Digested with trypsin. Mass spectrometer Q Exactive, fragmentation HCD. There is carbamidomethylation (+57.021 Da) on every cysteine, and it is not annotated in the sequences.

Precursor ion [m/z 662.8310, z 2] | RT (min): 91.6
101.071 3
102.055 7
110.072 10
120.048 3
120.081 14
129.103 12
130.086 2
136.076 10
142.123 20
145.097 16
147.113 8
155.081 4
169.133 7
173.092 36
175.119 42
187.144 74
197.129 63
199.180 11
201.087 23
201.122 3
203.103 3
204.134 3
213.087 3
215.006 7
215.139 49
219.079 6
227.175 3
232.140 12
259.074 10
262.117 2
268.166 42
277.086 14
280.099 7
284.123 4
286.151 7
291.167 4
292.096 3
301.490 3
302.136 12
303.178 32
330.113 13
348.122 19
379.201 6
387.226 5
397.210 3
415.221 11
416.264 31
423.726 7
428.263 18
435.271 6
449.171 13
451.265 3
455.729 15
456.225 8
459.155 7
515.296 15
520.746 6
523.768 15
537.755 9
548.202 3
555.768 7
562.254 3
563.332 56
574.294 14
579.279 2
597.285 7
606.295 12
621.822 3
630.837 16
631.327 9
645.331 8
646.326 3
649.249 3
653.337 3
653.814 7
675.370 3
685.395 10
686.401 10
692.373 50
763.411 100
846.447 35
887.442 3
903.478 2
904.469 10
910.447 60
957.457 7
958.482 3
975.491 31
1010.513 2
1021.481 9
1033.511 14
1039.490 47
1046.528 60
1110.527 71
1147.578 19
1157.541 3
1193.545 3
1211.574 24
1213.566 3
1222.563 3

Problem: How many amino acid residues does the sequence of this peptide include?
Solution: Number of residues: 11.

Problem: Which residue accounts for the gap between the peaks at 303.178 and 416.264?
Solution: The gap amounts to 113.086; the matching residue is leucine or isoleucine (L/I) at residue mass 113.084.

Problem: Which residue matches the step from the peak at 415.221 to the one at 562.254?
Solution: Between the peaks lies a gap of 147.033, matching methionine (M) with oxidation, for which the residue mass is 147.035.

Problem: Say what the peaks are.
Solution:
y1	175.12
y2	303.18
y3	416.26
y4	563.33
y5	692.37
y6	763.41
y7	910.45
y7++	455.73
y8	1039.49
y9	1110.53
y9++	555.77
y10	1211.57
y10++	606.30
b2	215.14
b4	415.22
b5	562.25
y2-NH3	286.15
y7-CH4SO	846.45
y7-CH4SO++	423.73
y8-CH4SO	975.49
y8-H2O	1021.48
y9-CH4SO	1046.53
y9-CH4SO++	523.77
y10-CH4SO	1147.58
y10-CH4SO++	574.29
y10-H2O++	597.29
b2-H2O	197.13
b3-H2O	268.17
b4-H2O	397.21
a2	187.14
a4	387.23
prec-CH4SO++	630.84
int(TA-CO)	145.10
int(TA-H2O)	155.08
int(TA)	173.09
int(AE)	201.09
int(M(+15.99)A)	219.08
int(EM(+15.99)-H2O)	259.07
int(EM(+15.99))	277.09
int(TAE-H2O)	284.12
int(TAE)	302.14
int(AEM(+15.99)-H2O)	330.11
int(AEM(+15.99))	348.12
int(TAEM(+15.99))	449.17
immonium Q	101.07
immonium E	102.06
immonium F	120.08

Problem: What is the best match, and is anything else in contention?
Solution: ITAEM(+15.99)AEFLQR (very strong, 99%)

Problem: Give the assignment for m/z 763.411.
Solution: The peak at m/z 763.411 is assigned to y6, which represents the last 6 residues (AEFLQR), charge 1+.

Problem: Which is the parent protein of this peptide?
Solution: Phosphomannomutase (PMM2, A0A8V0Z0B1, Gallus gallus), residues 57 to 67 (not unique: other genes encoding it, 1).